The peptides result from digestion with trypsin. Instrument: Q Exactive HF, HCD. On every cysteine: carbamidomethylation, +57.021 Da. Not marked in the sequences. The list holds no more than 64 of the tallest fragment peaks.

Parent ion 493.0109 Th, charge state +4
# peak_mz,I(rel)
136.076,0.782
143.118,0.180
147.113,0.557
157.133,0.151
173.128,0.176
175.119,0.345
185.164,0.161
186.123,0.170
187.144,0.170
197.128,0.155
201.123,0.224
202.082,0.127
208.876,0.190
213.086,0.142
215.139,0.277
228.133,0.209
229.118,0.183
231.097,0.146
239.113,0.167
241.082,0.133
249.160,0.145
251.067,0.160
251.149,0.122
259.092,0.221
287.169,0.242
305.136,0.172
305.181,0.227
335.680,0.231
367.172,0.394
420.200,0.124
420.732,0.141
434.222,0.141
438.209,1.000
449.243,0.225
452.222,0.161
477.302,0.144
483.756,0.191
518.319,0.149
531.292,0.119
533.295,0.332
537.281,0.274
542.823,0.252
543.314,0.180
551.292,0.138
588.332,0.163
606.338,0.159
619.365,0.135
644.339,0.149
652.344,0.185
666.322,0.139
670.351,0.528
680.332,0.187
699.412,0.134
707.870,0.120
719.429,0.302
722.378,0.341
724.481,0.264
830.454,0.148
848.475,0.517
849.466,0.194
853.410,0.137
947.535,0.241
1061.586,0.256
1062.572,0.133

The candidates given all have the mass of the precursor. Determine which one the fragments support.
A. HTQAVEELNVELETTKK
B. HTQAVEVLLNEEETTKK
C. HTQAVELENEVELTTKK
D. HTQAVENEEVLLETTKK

The answer is A. b and y ions that find a matching peak: 13 for A, 8 for B, 11 for C and 9 for D.

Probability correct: 99%
Identified fragments:
mz,ion
438.209,b4
147.113,y1
848.475,y7
367.172,b3
719.429,y6
537.281,b5
1061.586,y9
947.535,y8
239.113,b2
588.332,y5-H2O
606.338,y5
830.454,y7-H2O
477.302,y4
666.322,b6
420.200,b4-H2O
707.870,y12-H2O 2+
531.292,y9 2+